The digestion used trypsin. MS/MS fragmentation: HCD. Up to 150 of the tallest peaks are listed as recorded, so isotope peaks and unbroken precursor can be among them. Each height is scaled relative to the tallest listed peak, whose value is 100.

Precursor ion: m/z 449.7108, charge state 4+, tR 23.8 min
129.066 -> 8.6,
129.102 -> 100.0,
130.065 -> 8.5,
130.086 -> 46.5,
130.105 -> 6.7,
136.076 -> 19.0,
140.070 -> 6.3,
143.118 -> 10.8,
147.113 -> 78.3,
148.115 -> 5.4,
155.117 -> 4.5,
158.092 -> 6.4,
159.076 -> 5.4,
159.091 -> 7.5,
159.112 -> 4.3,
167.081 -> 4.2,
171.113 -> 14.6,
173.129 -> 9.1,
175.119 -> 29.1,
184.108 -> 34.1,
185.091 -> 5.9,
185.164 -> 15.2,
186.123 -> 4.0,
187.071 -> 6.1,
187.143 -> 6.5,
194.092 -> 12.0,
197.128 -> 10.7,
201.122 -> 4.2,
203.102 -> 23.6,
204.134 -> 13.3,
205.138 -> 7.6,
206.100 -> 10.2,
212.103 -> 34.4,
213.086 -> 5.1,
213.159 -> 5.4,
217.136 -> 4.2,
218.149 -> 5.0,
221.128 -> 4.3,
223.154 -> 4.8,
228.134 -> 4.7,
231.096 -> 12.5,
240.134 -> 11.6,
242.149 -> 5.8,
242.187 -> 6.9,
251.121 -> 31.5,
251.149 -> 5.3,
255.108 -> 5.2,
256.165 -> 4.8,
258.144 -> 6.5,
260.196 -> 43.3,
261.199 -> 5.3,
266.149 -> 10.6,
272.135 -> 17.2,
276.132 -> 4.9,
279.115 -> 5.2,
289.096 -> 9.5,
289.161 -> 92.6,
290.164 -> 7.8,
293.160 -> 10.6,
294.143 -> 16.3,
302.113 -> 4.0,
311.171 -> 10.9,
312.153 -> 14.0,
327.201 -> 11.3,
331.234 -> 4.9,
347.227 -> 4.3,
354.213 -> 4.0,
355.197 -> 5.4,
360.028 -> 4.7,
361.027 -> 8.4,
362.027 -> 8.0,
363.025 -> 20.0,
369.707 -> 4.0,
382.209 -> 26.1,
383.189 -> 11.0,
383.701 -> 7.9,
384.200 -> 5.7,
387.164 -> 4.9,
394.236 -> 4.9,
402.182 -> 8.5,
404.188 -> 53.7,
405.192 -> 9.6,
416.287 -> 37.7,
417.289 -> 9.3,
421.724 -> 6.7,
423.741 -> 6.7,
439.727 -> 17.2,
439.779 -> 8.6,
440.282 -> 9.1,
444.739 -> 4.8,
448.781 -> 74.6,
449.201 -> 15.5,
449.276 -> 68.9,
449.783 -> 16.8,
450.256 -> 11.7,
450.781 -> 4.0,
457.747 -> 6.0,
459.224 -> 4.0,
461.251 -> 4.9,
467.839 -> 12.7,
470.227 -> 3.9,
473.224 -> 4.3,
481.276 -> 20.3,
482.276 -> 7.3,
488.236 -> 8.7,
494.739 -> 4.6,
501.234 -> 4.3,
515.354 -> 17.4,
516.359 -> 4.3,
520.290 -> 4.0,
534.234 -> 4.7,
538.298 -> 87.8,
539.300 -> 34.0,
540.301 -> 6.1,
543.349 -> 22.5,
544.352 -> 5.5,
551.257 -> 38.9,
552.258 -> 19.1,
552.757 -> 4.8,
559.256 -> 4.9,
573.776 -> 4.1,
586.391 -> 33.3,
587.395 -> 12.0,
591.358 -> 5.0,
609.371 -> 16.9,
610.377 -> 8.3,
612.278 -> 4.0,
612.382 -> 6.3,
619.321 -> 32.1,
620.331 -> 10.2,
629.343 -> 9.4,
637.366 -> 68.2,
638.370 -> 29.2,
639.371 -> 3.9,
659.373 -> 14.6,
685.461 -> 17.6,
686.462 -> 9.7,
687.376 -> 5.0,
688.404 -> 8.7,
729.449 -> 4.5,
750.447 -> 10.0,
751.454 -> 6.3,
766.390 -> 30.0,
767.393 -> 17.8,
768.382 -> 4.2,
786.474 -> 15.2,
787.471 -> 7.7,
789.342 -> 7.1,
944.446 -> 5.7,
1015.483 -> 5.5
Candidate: TEKEWDKADAAFDNR (0.99)
Modified residues: none
Calculated monoisotopic mass: 1794.8173 Da
Precursor error: -1.8 ppm
Neutral mass: 1794.814 Da
Peak assignments:
| m/z | ion |
|---|---|
| 158.09 | y1-NH3 |
| 159.09 | Imm-W |
| 175.12 | y1 |
| 203.10 | a2 |
| 213.09 | b2-H2O |
| 231.10 | b2 |
| 272.14 | y2-NH3 |
| 276.13 | y4++ |
| 289.16 | y2 |
| 290.16 | y2 M+1 |
| 387.16 | y3-NH3 |
| 404.19 | y3 |
| 405.19 | y3 M+1 |
| 459.22 | b7++ |
| 470.23 | b4-H2O |
| 488.24 | b4 |
| 494.74 | b8++ |
| 534.23 | y4-NH3 |
| 551.26 | y4 |
| 552.26 | y4 M+1 |
| 789.34 | b6 |